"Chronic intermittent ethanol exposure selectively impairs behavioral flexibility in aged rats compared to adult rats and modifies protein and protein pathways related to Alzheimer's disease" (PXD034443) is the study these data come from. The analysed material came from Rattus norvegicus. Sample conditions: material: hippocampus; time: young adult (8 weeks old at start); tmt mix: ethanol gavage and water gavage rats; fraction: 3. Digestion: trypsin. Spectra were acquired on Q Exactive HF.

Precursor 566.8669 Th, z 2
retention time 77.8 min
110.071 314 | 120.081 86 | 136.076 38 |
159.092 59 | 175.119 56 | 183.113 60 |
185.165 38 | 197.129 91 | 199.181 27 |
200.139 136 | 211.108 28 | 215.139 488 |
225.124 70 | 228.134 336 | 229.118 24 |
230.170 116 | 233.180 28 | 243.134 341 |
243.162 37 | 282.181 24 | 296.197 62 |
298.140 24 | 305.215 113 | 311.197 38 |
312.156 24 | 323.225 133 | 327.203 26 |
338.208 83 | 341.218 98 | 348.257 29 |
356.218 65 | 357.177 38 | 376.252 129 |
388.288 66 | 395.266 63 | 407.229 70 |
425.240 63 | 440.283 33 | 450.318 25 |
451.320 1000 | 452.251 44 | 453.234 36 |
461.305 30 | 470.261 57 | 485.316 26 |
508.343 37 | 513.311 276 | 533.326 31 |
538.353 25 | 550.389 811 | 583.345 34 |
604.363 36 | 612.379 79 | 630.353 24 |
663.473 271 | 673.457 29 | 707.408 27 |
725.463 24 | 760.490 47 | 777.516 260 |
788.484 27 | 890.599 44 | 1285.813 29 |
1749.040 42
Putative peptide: ELLNLVK[+304.2071], 95%
Mods: a TMTpro tag on K7 | Formula: C46[13C]7H94N10[15N]2O14 | Theoretical neutral mass: 1131.7188 Da | Mass error: +0.4 ppm | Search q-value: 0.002
Fragment ions:
110.071 314 = ? | 120.081 86 = ? | 136.076 38 = ? |
159.092 59 = ? | 175.119 56 = ? | 183.113 60 = ? |
185.165 38 = ? | 197.129 91 = ? | 199.181 27 = ? |
200.139 136 = LN-CO internal | 211.108 28 = ? | 215.139 488 = a2 |
225.124 70 = b2-H2O | 228.134 336 = LN internal | 229.118 24 = ? |
230.170 116 = ? | 233.180 28 = ? | 243.134 341 = b2 |
243.162 37 = ? | 282.181 24 = ? | 296.197 62 = ? |
298.140 24 = ? | 305.215 113 = tag ion | 311.197 38 = ? |
312.156 24 = ? | 323.225 133 = ? | 327.203 26 = NLV internal |
338.208 83 = b3-H2O | 341.218 98 = LLN internal | 348.257 29 = ? |
356.218 65 = b3 | 357.177 38 = ? | 376.252 129 = ? |
388.288 66 = ? | 395.266 63 = ? | 407.229 70 = ? |
425.240 63 = ? | 440.283 33 = ? | 450.318 25 = ? |
451.320 1000 = y1 | 452.251 44 = b4-H2O | 453.234 36 = b4-NH3 |
461.305 30 = ? | 470.261 57 = b4 | 485.316 26 = ? |
508.343 37 = ? | 513.311 276 = ? | 533.326 31 = ? |
538.353 25 = ? | 550.389 811 = y2 | 583.345 34 = b5 |
604.363 36 = ? | 612.379 79 = ? | 630.353 24 = ? |
663.473 271 = y3 | 673.457 29 = ? | 707.408 27 = ? |
725.463 24 = ? | 760.490 47 = y4-NH3 | 777.516 260 = y4 |
788.484 27 = ? | 890.599 44 = y5 | 1285.813 29 = ? |
1749.040 42 = ?